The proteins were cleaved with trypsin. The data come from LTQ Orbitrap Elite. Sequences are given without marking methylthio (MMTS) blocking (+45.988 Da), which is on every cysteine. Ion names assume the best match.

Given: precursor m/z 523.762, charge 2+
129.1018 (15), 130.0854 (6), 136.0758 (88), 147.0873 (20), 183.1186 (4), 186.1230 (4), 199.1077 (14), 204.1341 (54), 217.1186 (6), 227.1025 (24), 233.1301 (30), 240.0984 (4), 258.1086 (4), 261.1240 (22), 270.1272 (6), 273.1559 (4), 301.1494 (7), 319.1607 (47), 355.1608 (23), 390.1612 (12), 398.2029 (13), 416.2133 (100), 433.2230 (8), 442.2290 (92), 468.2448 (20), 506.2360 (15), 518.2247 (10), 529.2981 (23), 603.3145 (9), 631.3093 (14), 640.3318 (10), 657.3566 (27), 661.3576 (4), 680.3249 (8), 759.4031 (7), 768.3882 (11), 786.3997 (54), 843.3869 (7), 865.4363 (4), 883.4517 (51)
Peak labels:
ion	m/z
y2	204.13
y3	319.16
y4	416.21
y5	529.30
y6	657.36
y7	786.40
y8	883.45
y8^2+	442.23
b2	261.12
b4	518.22
b5	631.31
b7	843.39
y1-18	129.10
y1-17	130.09
y2-18	186.12
y3-18	301.15
y4-18	398.20
y6-17	640.33
y7-18	768.39
y8-18	865.44
y8-18^2+	433.22
a2	233.13
a5	603.31
internal PE-28	199.11
internal PE	227.10
internal EQ-18	240.10
internal EQ	258.11
internal PEQ	355.16
internal PEQL	468.24
internal PEQLPN[+0.9840]	680.32
immonium Y	136.08
Candidate sequences:
- YPEQLPN[+0.9840]GK (0.99)
Molecular formula: C47H71N11O16; Calculated mass: 1045.5080 Da; Order not shown by the fragments: G8-K9